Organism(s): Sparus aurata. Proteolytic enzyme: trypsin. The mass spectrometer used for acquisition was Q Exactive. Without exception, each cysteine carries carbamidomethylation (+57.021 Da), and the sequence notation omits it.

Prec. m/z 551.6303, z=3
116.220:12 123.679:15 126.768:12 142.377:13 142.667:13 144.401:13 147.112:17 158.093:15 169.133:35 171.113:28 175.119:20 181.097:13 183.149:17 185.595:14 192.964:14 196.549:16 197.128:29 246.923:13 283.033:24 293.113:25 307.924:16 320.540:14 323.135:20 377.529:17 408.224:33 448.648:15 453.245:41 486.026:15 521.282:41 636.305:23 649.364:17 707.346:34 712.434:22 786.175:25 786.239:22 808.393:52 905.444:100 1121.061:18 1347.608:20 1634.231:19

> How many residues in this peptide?
It has 16 residues.

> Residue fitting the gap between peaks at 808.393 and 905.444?
The observed gap, 97.051, agrees with the residue mass of proline (P), 97.053.

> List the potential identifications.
{"QGGPIPVVPTADFQAR": "high, 99%"}

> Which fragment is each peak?
y1: 175.119
y4: 521.282
y5: 636.305
y6: 707.346
y7: 808.393
y8: 905.444
b5: 453.245
b7: 649.364
b4-NH3: 323.135
a2: 158.093

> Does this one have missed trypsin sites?
Missed cleavages: none.

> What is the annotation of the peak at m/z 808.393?
At m/z 808.393: y7, corresponding to the last 7 residues (TADFQAR), charge 1+.